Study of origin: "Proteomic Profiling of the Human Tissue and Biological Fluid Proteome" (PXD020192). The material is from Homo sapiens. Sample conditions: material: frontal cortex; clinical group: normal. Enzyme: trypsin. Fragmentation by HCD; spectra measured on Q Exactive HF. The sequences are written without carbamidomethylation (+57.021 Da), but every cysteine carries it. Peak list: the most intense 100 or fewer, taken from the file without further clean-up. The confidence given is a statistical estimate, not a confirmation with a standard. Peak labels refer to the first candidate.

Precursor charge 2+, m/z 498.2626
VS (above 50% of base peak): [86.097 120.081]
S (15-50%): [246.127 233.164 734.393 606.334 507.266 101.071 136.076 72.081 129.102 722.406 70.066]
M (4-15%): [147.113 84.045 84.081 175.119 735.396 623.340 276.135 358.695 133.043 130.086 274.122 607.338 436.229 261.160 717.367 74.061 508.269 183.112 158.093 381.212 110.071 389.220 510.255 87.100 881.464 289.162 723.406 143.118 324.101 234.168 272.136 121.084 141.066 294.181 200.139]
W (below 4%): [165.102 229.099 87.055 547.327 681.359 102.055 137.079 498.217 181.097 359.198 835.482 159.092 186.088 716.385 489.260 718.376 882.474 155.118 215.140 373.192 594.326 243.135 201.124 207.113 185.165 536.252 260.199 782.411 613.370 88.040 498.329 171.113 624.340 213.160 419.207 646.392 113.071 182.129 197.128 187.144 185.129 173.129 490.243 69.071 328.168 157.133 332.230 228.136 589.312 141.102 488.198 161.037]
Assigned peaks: 147.113 y1, 294.181 y2, 381.212 y3, 510.255 y4, 623.340 y5, 722.406 y6, 835.482 y7, 274.122 b2, 373.192 b3, 129.102 y1-H2O, 130.086 y1-NH3, 133.043 a1, 246.127 a2, 489.260 precursor-H2O^2+, 72.081 immonium V, 84.045 immonium E-H2O, 84.081 immonium K-NH3, 86.097 immonium L/I, 102.055 immonium E, 120.081 immonium F, 87.100 immonium L/I iso1, 121.084 immonium F iso1, 624.340 y5 iso1, 723.406 y6 iso1
Rank 1: CLVLESFK (confidence 98%)
PTMs: only the fixed ones
Formula: C45H74N10O13S
Mass error: -5.1 ppm
Neutral mass: 994.511 Da
Stretches of unproven order: none